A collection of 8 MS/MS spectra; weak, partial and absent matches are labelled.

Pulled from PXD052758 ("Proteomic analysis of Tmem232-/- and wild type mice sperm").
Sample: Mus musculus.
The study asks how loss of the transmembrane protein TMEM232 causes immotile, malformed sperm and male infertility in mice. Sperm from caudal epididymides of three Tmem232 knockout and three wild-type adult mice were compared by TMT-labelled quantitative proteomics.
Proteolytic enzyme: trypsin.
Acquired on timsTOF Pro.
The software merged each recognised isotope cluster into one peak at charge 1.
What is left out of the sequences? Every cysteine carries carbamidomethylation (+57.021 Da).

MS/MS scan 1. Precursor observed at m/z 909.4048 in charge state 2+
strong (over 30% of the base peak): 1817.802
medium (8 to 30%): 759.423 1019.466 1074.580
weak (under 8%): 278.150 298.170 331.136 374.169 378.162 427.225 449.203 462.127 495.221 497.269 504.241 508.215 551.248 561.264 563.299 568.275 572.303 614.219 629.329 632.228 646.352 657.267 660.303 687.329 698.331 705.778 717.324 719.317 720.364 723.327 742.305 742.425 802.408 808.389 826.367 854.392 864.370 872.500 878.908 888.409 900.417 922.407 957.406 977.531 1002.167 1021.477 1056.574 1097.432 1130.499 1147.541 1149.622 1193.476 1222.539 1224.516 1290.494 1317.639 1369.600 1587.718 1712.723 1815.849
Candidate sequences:
1) TEFAFTTYDNQSIMK with a sodium ion in place of a proton (+21.982 Da) (unlocalised) 0.40
Ions assigned:
m/z 278.150: y2
m/z 378.162: b3
m/z 449.203: b4
m/z 720.364: y6
m/z 900.417: parent-H2O^2+
m/z 1222.539: y10
m/z 1369.600: y11
m/z 1587.718: y13
m/z 1817.802: parent

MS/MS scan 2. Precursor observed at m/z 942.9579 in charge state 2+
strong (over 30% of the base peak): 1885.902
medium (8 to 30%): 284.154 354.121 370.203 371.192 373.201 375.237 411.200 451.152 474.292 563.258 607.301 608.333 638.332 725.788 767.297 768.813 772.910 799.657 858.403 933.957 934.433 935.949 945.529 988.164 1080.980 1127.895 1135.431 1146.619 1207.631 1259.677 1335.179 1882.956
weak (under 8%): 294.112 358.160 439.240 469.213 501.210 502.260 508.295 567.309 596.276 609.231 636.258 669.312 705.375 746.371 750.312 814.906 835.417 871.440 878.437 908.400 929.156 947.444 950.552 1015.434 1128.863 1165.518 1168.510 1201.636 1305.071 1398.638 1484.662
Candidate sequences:
1) EQLQDMGLIDLFSPEK plus a sodium ion in place of a proton (+21.982 Da), site not determined 0.40
Ions assigned:
m/z 371.192: b3
m/z 607.301: y5
m/z 636.258: b5
m/z 767.297: b6
m/z 835.417: y7
m/z 878.437: y15^2+
m/z 933.957: parent-H2O^2+
m/z 934.433: parent-NH3^2+
m/z 1165.518: b10

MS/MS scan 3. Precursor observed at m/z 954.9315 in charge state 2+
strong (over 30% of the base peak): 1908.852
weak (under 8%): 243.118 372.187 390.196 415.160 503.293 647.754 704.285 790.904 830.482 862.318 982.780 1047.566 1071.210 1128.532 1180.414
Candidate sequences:
1) M[Oxidation]LGD[Dehydrated]TCADCGTILLQDK 0.20
2) M[Oxidation]LGDT[Dehydrated]CADCGTILLQDK 0.05
3) M[Oxidation]LGDTCAD[Dehydrated]CGTILLQDK 0.05
Ions assigned, taking the likeliest candidate:
m/z 243.118: b2-H2O
m/z 372.187: y3-H2O
m/z 390.196: y3
m/z 415.160: b4
m/z 830.482: y7
m/z 862.318: b8
m/z 1047.566: y9
m/z 1180.414: b11
m/z 1908.852: parent

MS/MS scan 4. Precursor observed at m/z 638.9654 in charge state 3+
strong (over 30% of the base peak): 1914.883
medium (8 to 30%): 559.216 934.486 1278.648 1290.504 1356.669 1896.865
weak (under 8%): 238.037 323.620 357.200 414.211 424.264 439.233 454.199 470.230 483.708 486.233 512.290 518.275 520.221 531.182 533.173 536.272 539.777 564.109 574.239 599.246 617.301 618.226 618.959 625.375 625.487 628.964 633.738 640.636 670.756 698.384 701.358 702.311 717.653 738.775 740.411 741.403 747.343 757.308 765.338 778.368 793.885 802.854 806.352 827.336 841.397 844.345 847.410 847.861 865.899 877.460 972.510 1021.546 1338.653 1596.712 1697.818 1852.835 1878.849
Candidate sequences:
1) M[Oxidation]SIND[Dehydrated]SPTHGHDIHVTR 0.20
2) M[Oxidation]S[Dehydrated]INDSPTHGHDIHVTR 0.15
Ions assigned, taking the likeliest candidate:
m/z 439.233: y7^2+
m/z 512.290: y4
m/z 536.272: y9^2+
m/z 559.216: b5
m/z 625.375: y5
m/z 740.411: y6
m/z 844.345: b8
m/z 877.460: y7
m/z 934.486: y8
m/z 1290.504: b12
m/z 1338.653: y12-H2O
m/z 1356.669: y12
m/z 1914.883: parent

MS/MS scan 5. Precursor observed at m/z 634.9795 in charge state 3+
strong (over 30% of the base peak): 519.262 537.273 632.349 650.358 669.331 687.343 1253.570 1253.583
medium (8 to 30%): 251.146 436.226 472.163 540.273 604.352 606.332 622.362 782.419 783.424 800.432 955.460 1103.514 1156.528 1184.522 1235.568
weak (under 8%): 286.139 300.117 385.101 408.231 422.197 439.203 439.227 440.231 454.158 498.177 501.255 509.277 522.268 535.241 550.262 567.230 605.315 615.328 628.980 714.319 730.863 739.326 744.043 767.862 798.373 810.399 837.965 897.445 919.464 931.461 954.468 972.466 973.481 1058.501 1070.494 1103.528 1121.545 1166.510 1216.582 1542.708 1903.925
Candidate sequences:
1) IHGQTIPSDGD[Dehydrated]IFTYTR 0.55
2) IHGQTIPSD[Dehydrated]GDIFTYTR 0.25
3) IHGQTIPS[Dehydrated]DGDIFTYTR 0.10
Protein: Aldehyde dehydrogenase 1A1 (Aldh1a1, P24549)
Ions assigned, taking the likeliest candidate:
m/z 251.146: b2
m/z 300.117: internal PSD
m/z 408.231: a4
m/z 422.197: y3-NH3
m/z 436.226: b4
m/z 439.227: y3
m/z 509.277: a5
m/z 519.262: b5-H2O
m/z 522.268: y4-H2O
m/z 535.241: y9^2+
m/z 537.273: b5
m/z 540.273: y4
m/z 622.362: a6
m/z 628.980: parent-H2O^3+
m/z 632.349: b6-H2O
m/z 650.358: b6
m/z 669.331: y5-H2O
m/z 687.343: y5
m/z 782.419: y6-H2O
m/z 798.373: y14^2+
m/z 800.432: y6
m/z 897.445: y7
m/z 931.461: b9-H2O
m/z 954.468: y8
m/z 1103.514: b11
m/z 1156.528: y10
m/z 1216.582: b12
m/z 1235.568: y11-H2O
m/z 1253.583: y11

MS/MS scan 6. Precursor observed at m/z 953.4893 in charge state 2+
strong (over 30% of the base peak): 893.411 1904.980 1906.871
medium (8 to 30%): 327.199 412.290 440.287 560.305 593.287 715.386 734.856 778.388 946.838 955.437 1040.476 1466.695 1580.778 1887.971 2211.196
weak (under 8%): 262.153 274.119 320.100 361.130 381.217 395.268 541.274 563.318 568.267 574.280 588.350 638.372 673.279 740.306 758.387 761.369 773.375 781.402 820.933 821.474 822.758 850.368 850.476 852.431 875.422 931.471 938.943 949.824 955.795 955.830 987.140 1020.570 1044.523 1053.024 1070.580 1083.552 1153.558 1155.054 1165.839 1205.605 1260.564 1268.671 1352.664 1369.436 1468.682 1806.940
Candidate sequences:
1) VLNLPTDLFN[Deamidated]SVM[Oxidation]NVGR 0.90
Matched intensity: 27%; Protein: Ropporin-1 (Ropn1, Q9ESG2)
Ions assigned:
m/z 327.199: b3
m/z 412.290: a4
m/z 440.287: b4
m/z 761.369: y7-NH3
m/z 778.388: y7
m/z 781.402: y14-H2O^2+
m/z 893.411: y8
m/z 1040.476: y9
m/z 1153.558: y10
m/z 1466.695: y13
m/z 1806.940: y16

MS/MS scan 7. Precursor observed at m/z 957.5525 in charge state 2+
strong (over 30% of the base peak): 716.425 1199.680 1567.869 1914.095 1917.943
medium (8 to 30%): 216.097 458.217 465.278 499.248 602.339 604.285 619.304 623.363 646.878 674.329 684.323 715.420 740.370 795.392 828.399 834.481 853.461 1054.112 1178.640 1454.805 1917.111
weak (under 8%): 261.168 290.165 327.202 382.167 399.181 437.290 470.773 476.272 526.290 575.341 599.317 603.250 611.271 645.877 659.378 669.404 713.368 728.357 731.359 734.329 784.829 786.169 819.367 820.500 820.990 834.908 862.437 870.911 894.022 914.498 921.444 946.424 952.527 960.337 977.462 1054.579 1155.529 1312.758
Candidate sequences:
1) HTLLHIPTQHLYIVTK 0.65
Ions assigned:
m/z 465.278: b4
m/z 602.339: b5
m/z 715.420: b6
m/z 740.370: internal PTQHLY
m/z 1178.640: b10
m/z 1199.680: y10
m/z 1312.758: y11
m/z 1454.805: b12
m/z 1567.869: b13
m/z 1914.095: parent

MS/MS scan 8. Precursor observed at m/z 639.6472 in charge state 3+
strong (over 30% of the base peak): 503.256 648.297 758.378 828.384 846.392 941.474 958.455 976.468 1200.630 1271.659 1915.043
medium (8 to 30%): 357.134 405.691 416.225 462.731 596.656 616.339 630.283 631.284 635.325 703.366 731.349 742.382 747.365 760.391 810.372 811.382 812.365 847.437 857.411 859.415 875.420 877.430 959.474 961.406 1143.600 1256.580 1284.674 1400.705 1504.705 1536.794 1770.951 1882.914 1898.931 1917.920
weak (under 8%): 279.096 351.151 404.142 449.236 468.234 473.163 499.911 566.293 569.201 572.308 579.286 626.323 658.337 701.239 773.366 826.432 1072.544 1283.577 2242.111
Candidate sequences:
1) QKEFDPT[Dehydrated]ITDGSLSGPSR 0.70
2) QKEFDPTIT[Dehydrated]DGSLSGPSR 0.15
Protein: Caldesmon 1 (Cald1, E9QA15)
Ions assigned, taking the likeliest candidate:
m/z 405.691: b7-H2O^2+
m/z 416.225: y4
m/z 462.731: b8-NH3^2+
m/z 503.256: y5
m/z 616.339: y6
m/z 626.323: y13-H2O^2+
m/z 630.283: b5-H2O
m/z 635.325: y13^2+
m/z 648.297: b5
m/z 703.366: y7
m/z 742.382: y8-H2O
m/z 760.391: y8
m/z 810.372: b7-H2O
m/z 828.384: b7
m/z 857.411: y9-H2O
m/z 875.420: y9
m/z 941.474: b8
m/z 958.455: y10-H2O
m/z 976.468: y10
m/z 1283.577: b12-H2O